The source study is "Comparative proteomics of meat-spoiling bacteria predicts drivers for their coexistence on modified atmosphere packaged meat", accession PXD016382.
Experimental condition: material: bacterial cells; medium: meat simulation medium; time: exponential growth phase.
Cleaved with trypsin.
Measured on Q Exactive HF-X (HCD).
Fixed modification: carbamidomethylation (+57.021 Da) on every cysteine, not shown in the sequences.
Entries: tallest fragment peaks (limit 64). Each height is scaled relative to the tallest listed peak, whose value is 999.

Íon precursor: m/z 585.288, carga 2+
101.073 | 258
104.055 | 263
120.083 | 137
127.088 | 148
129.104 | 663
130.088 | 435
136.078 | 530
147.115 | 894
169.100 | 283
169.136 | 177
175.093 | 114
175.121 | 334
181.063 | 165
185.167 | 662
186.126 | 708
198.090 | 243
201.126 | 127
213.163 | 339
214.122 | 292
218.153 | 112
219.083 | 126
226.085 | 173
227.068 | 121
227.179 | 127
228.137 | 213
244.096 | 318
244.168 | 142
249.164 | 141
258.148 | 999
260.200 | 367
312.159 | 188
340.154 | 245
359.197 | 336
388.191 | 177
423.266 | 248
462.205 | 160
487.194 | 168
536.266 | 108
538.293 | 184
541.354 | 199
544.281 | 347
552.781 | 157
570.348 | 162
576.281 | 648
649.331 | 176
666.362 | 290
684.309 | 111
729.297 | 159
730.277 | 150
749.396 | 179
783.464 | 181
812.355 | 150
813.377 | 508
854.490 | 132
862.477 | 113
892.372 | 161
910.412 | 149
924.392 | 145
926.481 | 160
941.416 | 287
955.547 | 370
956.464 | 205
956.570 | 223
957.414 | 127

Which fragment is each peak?
y1 +K: 147.12
y2 +L: 260.20
y3 +Y: 423.27
y4 +D: 538.29
y7 +IM[Oxidation]Q: 926.48
b2 +QD: 244.10
y1-H2O: 129.10
y1-NH3: 130.09
y5-NH3: 649.33
y6-CH4SO: 749.40
y7-CH4SO: 862.48
b2-H2O: 226.09
b2-NH3: 227.07
b3-NH3: 340.15
b4-NH3: 487.19
b6-H2O: 729.30
b6-NH3: 730.28
a1: 101.07
p-H2O(2+): 576.28
imm. M: 104.06
imm. Y: 136.08

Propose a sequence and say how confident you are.
#1 QDIM[Oxidation]QDYLK [99%]

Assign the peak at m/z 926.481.
m/z 926.481 is labelled y7, which refers to the last 7 residues (IMQDYLK), charge 1+.

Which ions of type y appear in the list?
y1, y2, y3, y4 and y7.

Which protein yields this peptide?
Tyrosine-protein phosphatase (RAK27_10995, A0AAW9K7F6, Carnobacterium maltaromaticum), residues 168 to 176.